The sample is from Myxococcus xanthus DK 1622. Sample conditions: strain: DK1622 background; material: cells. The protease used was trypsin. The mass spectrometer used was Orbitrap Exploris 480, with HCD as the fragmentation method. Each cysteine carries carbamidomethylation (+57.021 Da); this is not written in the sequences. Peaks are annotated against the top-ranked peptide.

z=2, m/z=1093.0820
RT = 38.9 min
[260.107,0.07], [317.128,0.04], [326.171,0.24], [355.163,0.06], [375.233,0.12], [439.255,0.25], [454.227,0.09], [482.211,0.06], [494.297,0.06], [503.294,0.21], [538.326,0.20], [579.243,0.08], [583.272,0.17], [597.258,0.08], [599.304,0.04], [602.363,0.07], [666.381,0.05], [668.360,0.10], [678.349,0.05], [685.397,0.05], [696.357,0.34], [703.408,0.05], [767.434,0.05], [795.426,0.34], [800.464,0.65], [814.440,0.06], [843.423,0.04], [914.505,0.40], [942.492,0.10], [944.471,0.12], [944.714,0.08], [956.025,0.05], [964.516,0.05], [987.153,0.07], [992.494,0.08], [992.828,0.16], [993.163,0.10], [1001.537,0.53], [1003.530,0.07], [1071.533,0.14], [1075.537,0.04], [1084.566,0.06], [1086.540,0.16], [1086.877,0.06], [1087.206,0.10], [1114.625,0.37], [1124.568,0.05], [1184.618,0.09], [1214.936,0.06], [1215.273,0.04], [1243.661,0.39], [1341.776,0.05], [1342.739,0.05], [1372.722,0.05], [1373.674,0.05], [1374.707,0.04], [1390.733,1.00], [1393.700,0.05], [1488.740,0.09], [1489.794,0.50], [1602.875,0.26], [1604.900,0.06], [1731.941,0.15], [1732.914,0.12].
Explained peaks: [(375.233, "y3 +SLR"), (503.294, "y4 +Q"), (602.363, "y5 +V"), (703.408, "y6 +T"), (800.464, "y7 +P"), (914.505, "y8 +N"), (1001.537, "y9 +S"), (1114.625, "y10 +L"), (1243.661, "y11 +E"), (1390.733, "y12 +F"), (1489.794, "y13 +V"), (1602.875, "y14 +L"), (1731.941, "y15 +E"), (964.516, "y17^2+ +PV"), (355.163, "b4"), (454.227, "b5 +V"), (583.272, "b6 +E"), (696.357, "b7 +L"), (795.426, "b8 +V"), (942.492, "b9 +F"), (1071.533, "b10 +E"), (1184.618, "b11 +L"), (685.397, "y6-18"), (1372.722, "y12-18"), (956.025, "y17-17^2+"), (678.349, "b7-18"), (668.360, "a7"), (767.434, "a8"), (1084.566, "parent-17^2+"), (326.171, "EPV internal"), (439.255, "PVEL internal"), (538.326, "PVELV internal")]
Assignment: AGEPVELVFELSNPTVQSLR (prob. 99%)
PTMs: none | Calculated monoisotopic mass: 2184.1426 Da | Error: +3.1 ppm | Matched intensity: 76% | Bond coverage: 15 of 19 | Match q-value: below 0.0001 | From protein: Extracellular protease domain protein (MXAN_6539, Q1CY62) | Precursor neutral mass: 2184.149 Da